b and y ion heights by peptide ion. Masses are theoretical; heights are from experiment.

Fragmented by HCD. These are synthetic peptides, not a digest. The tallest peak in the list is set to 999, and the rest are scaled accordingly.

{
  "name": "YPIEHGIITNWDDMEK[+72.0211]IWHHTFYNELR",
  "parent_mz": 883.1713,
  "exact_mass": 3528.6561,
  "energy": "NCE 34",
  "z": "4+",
  "peakList": {"1814.805": [19, "b15"],"1715.865": [27, "y12"],"1554.722": [34, "b13"],"1515.749": [159, "y11"],"1439.695": [63, "b12"],"1402.665": [571, "y10"],"1345.129": [20, "b21^2"],"1324.668": [29, "b11"],"1304.090": [98, "y19^2"],"1294.605": [20, "b20^2"],"1253.566": [87, "y18^2"],"1216.586": [666, "y9"],"1196.544": [238, "y17^2"],"1138.589": [480, "b10"],"1122.872": [46, "y26^3"],"1103.505": [686, "y16^2"],"1090.521": [17, "y25^3"],"1079.527": [999, "y8"],"1045.991": [470, "y15^2"],"1038.480": [27, "b24^3"],"1024.546": [177, "b9"],"1009.812": [19, "y23^3"],"1000.466": [15, "b23^3"],"988.478": [320, "y14^2"],"942.468": [635, "y7"],"923.499": [472, "b8"],"922.958": [326, "y13^2"],"858.436": [417, "y12^2"],"841.420": [291, "y6"],"810.414": [14, "b7"],"777.865": [54, "b13^2"],"758.378": [178, "y11^2"],"720.351": [19, "b12^2"],"701.836": [201, "y10^2"],"697.663": [12, "y15^3"],"694.352": [208, "y5"],"662.838": [29, "b11^2"],"608.797": [167, "y9^2"],"572.627": [16, "y12^3"],"569.798": [63, "b10^2"],"540.267": [120, "y8^2"],"531.289": [108, "y4"],"512.777": [27, "b9^2"],"503.250": [55, "b4"],"471.738": [11, "y7^2"],"462.253": [57, "b8^2"],"417.246": [46, "y3"],"374.207": [23, "b3"],"288.203": [372, "y2"],"261.123": [95, "b2"],"175.119": [224, "y1"]}
}

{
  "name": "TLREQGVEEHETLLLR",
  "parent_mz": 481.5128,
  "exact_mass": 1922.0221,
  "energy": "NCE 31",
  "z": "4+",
  "peakList": {"1139.605": [68, "y9"],"1042.516": [7, "b9"],"1010.563": [32, "y8"],"913.474": [18, "b8"],"881.520": [133, "y7"],"784.431": [20, "b7"],"776.902": [49, "y13^2"],"744.461": [372, "y6"],"705.336": [57, "b12^2"],"685.363": [172, "b6"],"648.351": [354, "y11^2"],"619.841": [133, "y10^2"],"615.419": [413, "y5"],"607.999": [557, "y15^3"],"570.306": [999, "y9^2"],"570.304": [999, "y14^3"],"545.949": [70, "b14^3"],"514.371": [108, "y4"],"505.785": [101, "y8^2"],"457.241": [77, "b8^2"],"441.264": [413, "y7^2"],"436.877": [25, "b11^3"],"401.287": [137, "y3"],"371.240": [62, "b3"],"314.674": [23, "b5^2"],"288.203": [410, "y2"],"215.139": [142, "b2"],"201.147": [25, "y3^2"],"186.124": [75, "b3^2"],"175.119": [839, "y1"]}
}

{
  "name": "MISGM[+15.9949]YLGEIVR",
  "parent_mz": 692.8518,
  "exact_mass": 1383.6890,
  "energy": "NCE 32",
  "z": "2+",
  "peakList": {"1253.656": [15, "y11"],"1140.572": [864, "y10"],"1053.540": [276, "y9"],"996.518": [129, "y8"],"849.483": [785, "y7"],"699.284": [24, "b6"],"686.420": [779, "y6"],"627.332": [161, "y11^2"],"573.336": [999, "y5"],"570.790": [27, "y10^2"],"536.221": [23, "b5"],"527.273": [15, "y9^2"],"516.314": [23, "y4"],"498.763": [68, "y8^2"],"425.245": [3, "y7^2"],"387.271": [191, "y3"],"332.164": [204, "b3"],"274.187": [65, "y2"],"245.132": [631, "b2"],"175.119": [603, "y1"]}
}

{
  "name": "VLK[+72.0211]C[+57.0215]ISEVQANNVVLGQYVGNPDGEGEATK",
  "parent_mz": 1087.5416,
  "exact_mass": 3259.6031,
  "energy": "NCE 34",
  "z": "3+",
  "peakList": {"1634.766": [124, "y16"],"1521.682": [150, "y15"],"1336.602": [193, "y13"],"1173.538": [339, "y12"],"1074.470": [803, "y11"],"1017.448": [288, "y10"],"903.405": [999, "y9"],"806.353": [56, "y8"],"691.326": [474, "y7"],"505.262": [264, "y5"],"413.276": [450, "b3"],"319.198": [122, "y3"],"248.160": [90, "y2"],"213.160": [170, "b2"],"147.113": [127, "y1"]}
}

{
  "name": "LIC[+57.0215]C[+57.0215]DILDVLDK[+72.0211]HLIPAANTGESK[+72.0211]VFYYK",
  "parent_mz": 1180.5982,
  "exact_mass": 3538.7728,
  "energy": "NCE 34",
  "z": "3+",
  "peakList": {"1646.806": [999, "y14"],"1192.589": [264, "y9"],"1105.578": [236, "y18^2"],"620.308": [402, "y4"],"473.239": [253, "y3"],"310.176": [515, "y2"],"227.175": [343, "b2"],"147.113": [372, "y1"]}
}

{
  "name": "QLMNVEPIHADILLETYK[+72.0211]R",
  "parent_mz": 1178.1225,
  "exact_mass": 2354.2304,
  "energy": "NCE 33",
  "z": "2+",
  "peakList": {"1769.943": [286, "y14"],"1640.901": [999, "y13"],"1430.764": [782, "y11"],"1293.705": [961, "y10"],"1222.668": [694, "y9"],"1107.641": [604, "y8"],"994.557": [423, "y7"],"881.473": [466, "y6"],"820.954": [280, "y13^2"],"768.389": [277, "y5"],"715.886": [499, "y11^2"],"647.356": [112, "y10^2"],"639.346": [460, "y4"],"375.235": [118, "y2"],"175.119": [760, "y1"]}
}

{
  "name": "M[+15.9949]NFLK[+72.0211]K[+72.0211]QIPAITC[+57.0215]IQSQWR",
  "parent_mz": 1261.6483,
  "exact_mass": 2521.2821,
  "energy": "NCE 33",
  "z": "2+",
  "peakList": {"1050.529": [120, "b7"],"922.470": [126, "b6"],"817.432": [95, "y6"],"722.354": [267, "b5"],"704.347": [157, "y5"],"576.289": [154, "y4"],"522.238": [341, "b4"],"489.257": [76, "y3"],"409.154": [999, "b3"],"361.198": [85, "y2"],"262.086": [649, "b2"],"175.119": [219, "y1"]}
}

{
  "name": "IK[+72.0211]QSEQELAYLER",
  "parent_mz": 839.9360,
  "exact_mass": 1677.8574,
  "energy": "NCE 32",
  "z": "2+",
  "peakList": {"1565.781": [10, "y12"],"1365.664": [648, "y11"],"1237.606": [760, "y10"],"1150.574": [202, "y9"],"1099.563": [23, "b9"],"1021.531": [247, "y8"],"915.442": [83, "b7"],"893.473": [261, "y7"],"783.394": [53, "y12^2"],"764.430": [201, "y6"],"688.359": [13, "b11^2"],"651.346": [292, "y5"],"619.307": [21, "y10^2"],"580.309": [457, "y4"],"529.298": [43, "b4"],"458.225": [45, "b7^2"],"447.240": [5, "y7^2"],"442.266": [254, "b3"],"417.246": [211, "y3"],"314.207": [999, "b2"],"304.162": [204, "y2"],"175.119": [406, "y1"]}
}

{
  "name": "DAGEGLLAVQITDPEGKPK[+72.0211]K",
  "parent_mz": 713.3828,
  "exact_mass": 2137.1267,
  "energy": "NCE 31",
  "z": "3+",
  "peakList": {"1482.816": [20, "y13"],"1411.779": [48, "y12"],"1312.711": [66, "y11"],"1184.652": [120, "y10"],"1168.621": [62, "b12"],"1071.568": [74, "y9"],"976.539": [22, "y18^2"],"970.520": [279, "y8"],"954.489": [56, "b10"],"948.028": [95, "y17^2"],"896.460": [999, "b18^2"],"883.507": [73, "y16^2"],"855.493": [300, "y7"],"854.996": [110, "y15^2"],"798.454": [150, "y14^2"],"741.912": [185, "y13^2"],"727.362": [65, "b8"],"706.393": [69, "y12^2"],"656.859": [85, "y11^2"],"656.325": [73, "b7"],"629.398": [218, "y5"],"536.288": [28, "y9^2"],"485.764": [26, "y8^2"],"444.282": [246, "y3"],"430.157": [45, "b5"],"428.250": [85, "y7^2"],"373.135": [21, "b4"],"347.229": [405, "y2"],"315.203": [66, "y5^2"],"244.093": [248, "b3"],"187.071": [499, "b2"],"147.113": [353, "y1"]}
}